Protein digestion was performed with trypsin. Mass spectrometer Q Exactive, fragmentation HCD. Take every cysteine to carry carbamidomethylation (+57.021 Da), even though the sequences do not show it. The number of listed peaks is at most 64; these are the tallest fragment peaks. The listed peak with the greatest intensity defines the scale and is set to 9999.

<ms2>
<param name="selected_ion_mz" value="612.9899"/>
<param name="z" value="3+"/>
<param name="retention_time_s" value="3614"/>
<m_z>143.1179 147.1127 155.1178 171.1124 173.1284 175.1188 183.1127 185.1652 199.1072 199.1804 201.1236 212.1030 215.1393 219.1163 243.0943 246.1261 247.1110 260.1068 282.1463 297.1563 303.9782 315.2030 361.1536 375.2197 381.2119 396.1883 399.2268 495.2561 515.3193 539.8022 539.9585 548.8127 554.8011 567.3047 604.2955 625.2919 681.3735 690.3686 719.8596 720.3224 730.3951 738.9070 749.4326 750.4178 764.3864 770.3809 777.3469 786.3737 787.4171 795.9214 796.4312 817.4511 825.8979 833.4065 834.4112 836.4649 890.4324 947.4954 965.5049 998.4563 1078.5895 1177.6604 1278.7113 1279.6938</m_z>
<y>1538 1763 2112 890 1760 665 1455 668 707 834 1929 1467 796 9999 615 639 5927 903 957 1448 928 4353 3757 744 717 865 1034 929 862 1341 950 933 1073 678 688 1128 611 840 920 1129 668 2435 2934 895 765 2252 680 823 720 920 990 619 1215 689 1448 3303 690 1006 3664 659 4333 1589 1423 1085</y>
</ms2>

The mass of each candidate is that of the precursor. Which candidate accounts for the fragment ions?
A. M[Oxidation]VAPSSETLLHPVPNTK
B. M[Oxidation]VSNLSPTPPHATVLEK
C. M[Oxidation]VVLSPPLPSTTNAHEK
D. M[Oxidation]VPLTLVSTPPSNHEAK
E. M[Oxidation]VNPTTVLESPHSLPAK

E.

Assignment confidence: almost certain, 99%
What each peak is: 147.1127 y1, 171.1124 internal-PT-CO, 183.1127 b2-CH4SO, 199.1072 internal-PT, 201.1236 y2-NH3, 212.1030 internal-NP, 219.1163 a2, 247.1110 b2, 297.1563 b3-CH4SO, 315.2030 y3, 361.1536 b3, 375.2197 y7++, 399.2268 internal-PTTV, 495.2561 b5-CH4SO, 515.3193 y5, 539.8022 y10++, 681.3735 y13-H2O++, 730.3951 y14-NH3++, 738.9070 y14++, 749.4326 y7, 787.4171 y15-NH3++, 795.9214 y15++, 836.4649 y8, 947.4954 y9-H2O, 965.5049 y9, 1078.5895 y10, 1177.6604 y11, 1278.7113 y12